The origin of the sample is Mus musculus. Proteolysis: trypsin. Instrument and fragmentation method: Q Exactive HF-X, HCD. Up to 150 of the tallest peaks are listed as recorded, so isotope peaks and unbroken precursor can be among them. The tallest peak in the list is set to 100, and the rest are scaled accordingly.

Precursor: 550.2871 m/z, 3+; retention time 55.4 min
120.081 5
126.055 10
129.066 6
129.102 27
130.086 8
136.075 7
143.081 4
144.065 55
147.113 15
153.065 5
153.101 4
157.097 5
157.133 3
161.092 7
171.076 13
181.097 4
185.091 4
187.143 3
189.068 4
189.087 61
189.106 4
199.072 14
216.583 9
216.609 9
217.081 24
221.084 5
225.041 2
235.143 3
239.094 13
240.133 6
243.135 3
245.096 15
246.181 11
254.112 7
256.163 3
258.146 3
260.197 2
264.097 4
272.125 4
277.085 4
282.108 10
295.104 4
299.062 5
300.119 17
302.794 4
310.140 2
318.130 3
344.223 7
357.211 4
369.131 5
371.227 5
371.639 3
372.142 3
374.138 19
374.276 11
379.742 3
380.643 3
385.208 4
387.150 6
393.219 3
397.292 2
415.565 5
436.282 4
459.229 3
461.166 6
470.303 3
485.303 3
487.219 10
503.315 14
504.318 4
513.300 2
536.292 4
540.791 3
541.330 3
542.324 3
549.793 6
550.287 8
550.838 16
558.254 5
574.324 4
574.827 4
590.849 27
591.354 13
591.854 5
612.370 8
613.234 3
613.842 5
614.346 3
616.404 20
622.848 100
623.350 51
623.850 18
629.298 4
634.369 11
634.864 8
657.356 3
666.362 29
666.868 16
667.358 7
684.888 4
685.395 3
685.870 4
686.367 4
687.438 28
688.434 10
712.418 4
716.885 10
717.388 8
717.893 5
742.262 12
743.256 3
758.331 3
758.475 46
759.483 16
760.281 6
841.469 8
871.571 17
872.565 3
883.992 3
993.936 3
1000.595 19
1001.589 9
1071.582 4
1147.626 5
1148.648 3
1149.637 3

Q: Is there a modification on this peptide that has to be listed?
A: Yes, modified as follows: oxidation on M6.

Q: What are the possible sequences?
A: DTTSPM[+15.9949]ELAALEKVK 99%

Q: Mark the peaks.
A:
ion	m/z
y1-18	129.10
y1-17	130.09
internal-AA	143.08
y1	147.11
internal-SP-28	157.10
internal-SP	185.09
a2	189.09
b2-18	199.07
b2	217.08
internal-EK-18	240.13
internal-EL	243.14
internal-PM[+15.9949]	245.10
y2	246.18
internal-LAA	256.16
internal-EK	258.15
internal-M[+15.9949]E	277.09
b3-18	300.12
b3	318.13
y6(2+)	344.22
internal-EKV	357.21
y7-17(2+)	371.23
internal-PM[+15.9949]E	374.14
y3	374.28
y7(2+)	379.74
internal-ELAA	385.21
b4-18	387.15
y8(2+)	436.28
internal-SPM[+15.9949]E	461.17
y4-18	485.30
internal-PM[+15.9949]EL	487.22
y4	503.32
y4+i	504.32
y10-64(2+)	542.32
precursor(3+)	550.29
internal-PM[+15.9949]ELA	558.25
y10(2+)	574.32
y10(2+)+i	574.83
y11-64(2+)	590.85
y11-64(2+)+i	591.35
y11-64(2+)+2i	591.85
y11-18(2+)	613.84
y11-18(2+)+i	614.35
y5	616.40
y11(2+)	622.85
y11(2+)+i	623.35
y11(2+)+2i	623.85
internal-PM[+15.9949]ELAA	629.30
y12-64(2+)	634.37
y12-18(2+)	657.36
y12(2+)	666.36
y12(2+)+i	666.87
y13-64(2+)	684.89
y13-64(2+)+i	685.40
y6	687.44
y13(2+)	716.89
y13(2+)+i	717.39
y13(2+)+2i	717.89
y7	758.48
y7+i	759.48
b7-18	760.28
y8	871.57
y9	1000.60
y10	1147.63

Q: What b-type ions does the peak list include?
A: b2 and b3.

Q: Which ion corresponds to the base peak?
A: m/z 622.848 is assigned as y11(2+), that is, the last 11 residues (PMELAALEKVK), charge 2+.

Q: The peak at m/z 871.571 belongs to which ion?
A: m/z 871.571 represents y8, namely the last 8 residues (LAALEKVK), charge 1+.